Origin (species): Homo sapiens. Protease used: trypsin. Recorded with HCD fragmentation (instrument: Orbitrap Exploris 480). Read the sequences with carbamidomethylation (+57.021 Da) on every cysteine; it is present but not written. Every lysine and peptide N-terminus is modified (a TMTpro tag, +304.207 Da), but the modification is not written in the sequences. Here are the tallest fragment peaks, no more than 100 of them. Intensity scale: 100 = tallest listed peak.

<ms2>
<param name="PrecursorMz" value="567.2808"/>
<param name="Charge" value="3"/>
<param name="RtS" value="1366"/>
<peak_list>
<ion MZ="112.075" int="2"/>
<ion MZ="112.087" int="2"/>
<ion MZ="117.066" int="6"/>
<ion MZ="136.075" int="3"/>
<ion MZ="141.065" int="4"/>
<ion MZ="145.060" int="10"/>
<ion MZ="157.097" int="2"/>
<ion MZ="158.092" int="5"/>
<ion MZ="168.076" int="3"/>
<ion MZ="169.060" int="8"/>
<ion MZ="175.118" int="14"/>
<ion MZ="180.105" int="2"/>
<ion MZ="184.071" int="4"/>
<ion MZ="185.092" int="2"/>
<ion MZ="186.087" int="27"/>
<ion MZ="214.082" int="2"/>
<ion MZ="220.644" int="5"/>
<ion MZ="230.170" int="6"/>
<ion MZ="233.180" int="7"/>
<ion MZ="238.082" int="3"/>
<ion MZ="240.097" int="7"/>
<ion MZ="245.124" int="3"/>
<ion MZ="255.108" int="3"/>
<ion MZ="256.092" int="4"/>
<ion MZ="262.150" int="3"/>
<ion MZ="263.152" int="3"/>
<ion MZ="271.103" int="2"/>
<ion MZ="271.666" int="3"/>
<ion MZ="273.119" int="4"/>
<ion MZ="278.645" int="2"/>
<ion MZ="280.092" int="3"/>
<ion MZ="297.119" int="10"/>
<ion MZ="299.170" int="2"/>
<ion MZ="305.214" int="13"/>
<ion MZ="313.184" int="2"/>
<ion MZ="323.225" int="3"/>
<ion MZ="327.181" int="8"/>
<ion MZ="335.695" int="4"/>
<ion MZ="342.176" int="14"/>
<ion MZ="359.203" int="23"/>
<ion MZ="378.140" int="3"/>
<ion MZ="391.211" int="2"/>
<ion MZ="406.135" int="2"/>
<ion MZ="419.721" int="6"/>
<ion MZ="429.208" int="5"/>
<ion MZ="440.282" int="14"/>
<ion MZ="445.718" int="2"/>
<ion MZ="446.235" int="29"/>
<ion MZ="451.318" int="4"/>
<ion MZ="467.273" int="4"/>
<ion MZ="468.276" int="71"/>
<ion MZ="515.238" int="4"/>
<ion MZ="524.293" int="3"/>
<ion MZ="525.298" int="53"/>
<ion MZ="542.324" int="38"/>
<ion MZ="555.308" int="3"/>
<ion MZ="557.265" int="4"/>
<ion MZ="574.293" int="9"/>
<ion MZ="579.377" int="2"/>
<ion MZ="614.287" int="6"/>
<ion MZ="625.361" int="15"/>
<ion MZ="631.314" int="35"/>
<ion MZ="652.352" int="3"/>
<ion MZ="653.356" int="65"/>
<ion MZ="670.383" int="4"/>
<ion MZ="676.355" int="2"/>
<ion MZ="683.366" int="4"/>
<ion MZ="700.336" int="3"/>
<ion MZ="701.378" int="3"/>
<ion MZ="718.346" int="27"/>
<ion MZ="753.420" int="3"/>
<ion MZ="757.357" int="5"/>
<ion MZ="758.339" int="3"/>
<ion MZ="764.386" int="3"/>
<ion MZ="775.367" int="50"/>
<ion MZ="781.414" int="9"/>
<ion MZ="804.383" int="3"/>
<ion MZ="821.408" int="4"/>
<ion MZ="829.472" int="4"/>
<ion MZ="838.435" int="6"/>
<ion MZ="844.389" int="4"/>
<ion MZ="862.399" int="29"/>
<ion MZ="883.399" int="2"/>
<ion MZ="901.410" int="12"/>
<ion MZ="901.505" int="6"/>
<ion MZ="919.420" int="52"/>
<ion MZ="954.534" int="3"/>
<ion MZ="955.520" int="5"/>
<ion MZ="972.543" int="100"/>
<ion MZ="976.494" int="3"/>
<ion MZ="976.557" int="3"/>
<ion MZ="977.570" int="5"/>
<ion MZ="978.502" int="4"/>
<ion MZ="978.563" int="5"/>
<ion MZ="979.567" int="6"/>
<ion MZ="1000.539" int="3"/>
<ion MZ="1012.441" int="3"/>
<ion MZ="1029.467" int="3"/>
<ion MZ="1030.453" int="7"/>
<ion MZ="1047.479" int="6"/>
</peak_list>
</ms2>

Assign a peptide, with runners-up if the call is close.
YGQQGSGSGQSPSR
Assignment confidence: confident

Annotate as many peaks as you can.
ion	m/z
imm(R-NH3)	112.087
int GS-CO	117.066
imm(Y)	136.075
int GS	145.060
int SP-CO	157.097
y1-NH3	158.092
y1	175.118
y3 2+	180.105
int SP	185.092
int GQ	186.087
y2-NH3	245.124
int QGS-H2O	255.108
y2	262.150
int QGS	273.119
y5-H2O 2+	278.645
cleaved tag	305.214
y3-NH3	342.176
y3	359.203
y4-NH3	429.208
a1	440.282
y4	446.235
b1	468.276
y11-H2O 2+	515.238
b2	525.298
y5-NH3	557.265
y5	574.293
y6-NH3	614.287
a3	625.361
y6	631.314
b3	653.356
y7-H2O	700.336
y7	718.346
a4	753.420
y8-H2O	757.357
y8-NH3	758.339
b4-NH3	764.386
y8	775.367
b4	781.414
b5-NH3	821.408
b5	838.435
y9-H2O	844.389
y9	862.399
y10-H2O	901.410
y10	919.420
y11-H2O	1029.467
y11-NH3	1030.453
y11	1047.479

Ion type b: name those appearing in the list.
b1, b2, b3, b4 and b5.

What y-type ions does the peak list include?
y1, y2, y3, y4, y5, y6, y7, y8, y9, y10 and y11.

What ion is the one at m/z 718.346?
The m/z 718.346 peak is y7, meaning the last 7 residues (SGQSPSR), charge 1+.

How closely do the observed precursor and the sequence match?
That is an error of -2.4 ppm, since the calculated m/z is 567.2821.